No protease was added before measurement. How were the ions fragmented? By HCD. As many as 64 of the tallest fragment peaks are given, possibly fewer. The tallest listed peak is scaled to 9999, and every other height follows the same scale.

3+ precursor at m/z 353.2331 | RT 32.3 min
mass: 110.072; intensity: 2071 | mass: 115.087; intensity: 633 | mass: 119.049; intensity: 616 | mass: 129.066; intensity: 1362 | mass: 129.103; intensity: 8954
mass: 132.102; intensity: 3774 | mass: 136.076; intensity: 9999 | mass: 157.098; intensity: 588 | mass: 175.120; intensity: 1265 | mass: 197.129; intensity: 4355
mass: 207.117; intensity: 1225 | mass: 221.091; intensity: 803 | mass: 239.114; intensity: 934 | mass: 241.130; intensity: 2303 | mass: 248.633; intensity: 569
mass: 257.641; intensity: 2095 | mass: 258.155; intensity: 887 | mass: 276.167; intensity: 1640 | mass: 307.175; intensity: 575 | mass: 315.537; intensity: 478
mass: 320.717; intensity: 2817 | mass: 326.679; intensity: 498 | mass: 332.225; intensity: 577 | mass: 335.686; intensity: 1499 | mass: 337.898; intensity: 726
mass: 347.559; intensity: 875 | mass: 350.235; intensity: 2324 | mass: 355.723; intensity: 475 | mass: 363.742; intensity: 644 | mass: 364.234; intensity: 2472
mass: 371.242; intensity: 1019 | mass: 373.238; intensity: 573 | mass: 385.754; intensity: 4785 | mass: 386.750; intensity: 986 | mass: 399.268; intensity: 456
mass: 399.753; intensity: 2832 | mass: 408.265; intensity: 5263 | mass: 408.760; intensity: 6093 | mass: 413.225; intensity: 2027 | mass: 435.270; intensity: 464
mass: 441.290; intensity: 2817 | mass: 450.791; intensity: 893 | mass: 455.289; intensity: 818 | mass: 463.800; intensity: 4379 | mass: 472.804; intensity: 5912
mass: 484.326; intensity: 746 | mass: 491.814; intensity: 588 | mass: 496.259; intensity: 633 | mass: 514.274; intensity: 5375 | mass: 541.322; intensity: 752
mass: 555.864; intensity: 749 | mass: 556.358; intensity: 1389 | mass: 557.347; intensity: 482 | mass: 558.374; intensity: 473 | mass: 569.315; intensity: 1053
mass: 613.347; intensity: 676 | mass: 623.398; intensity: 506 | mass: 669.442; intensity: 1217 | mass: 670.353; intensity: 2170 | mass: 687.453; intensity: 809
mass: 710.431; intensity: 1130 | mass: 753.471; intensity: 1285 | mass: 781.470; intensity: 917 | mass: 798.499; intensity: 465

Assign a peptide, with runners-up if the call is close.
* TRILRSAKL (prob. 99%)

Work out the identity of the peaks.
y1 132.10; y6 687.45; b2 258.16; b3 371.24; b4 484.33; b5 2+ 320.72; b6 2+ 364.23; b7 798.50; b7 2+ 399.75; b8 2+ 463.80; y5-H2O 556.36; y5-NH3 557.35; y6-H2O 669.44; b2-NH3 241.13; b5-NH3 623.40; b6-NH3 710.43; b6-NH3 2+ 355.72; b7-NH3 781.47; b8-NH3 2+ 455.29; precursor-NH3 3+ 347.56

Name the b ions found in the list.
b2, b3, b4, b5, b6, b7 and b8.

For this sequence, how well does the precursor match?
A theoretical m/z of 353.2329 puts the error at +0.7 ppm.

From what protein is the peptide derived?
Retinoblastoma-like protein 1 (RBL1, P28749), residues 88 to 96.

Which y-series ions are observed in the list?
y1 and y6.